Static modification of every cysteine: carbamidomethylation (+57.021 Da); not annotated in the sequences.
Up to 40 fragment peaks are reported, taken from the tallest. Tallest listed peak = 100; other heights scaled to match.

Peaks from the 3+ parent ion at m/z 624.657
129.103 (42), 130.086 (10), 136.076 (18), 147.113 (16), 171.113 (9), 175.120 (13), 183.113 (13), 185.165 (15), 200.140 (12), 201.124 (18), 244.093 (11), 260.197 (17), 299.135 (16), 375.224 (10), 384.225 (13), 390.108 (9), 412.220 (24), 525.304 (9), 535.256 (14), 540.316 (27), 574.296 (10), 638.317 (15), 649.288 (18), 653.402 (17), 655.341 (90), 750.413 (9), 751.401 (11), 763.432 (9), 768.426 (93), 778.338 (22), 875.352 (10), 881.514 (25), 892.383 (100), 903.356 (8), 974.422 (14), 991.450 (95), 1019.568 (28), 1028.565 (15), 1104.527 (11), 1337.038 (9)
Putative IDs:
- DLKPSNILVNENCDLK (prob. 99%)
Formula: C79H134N22O28S
Theoretical neutral mass: 1870.9459 Da
Explained intensity: 75%
Source protein: Mitogen-activated protein kinase (BJF96_g158, A0A2J8FKF6)
Order not shown by the fragments: D1-N6, E11-N12
Assignments:
129.103,y1-H2O
130.086,y1-NH3
147.113,y1
201.124,a2
244.093,int. NE
260.197,y2
299.135,int. PSN
375.224,y3
390.108,int. NCD
412.220,int. PSNI
525.304,int. PSNIL
535.256,y4
638.317,b6-NH3
655.341,b6
750.413,b7-H2O
751.401,b7-NH3
768.426,b7
778.338,y6
875.352,y7-NH3
881.514,b8
892.383,y7
974.422,y8-NH3
991.450,y8
1104.527,y9

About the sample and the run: The biological material was derived from Verticillium dahliae JR2. Sample conditions: strain: JR2; material: mycelium; medium: potato dextrose medium; time: 72 h growth; extract: GFP-Trap affinity pull-down. Digestion of the proteins employed trypsin. These spectra were measured on Q Exactive HF. Charge deconvolution was applied to those fragments whose charge was readable.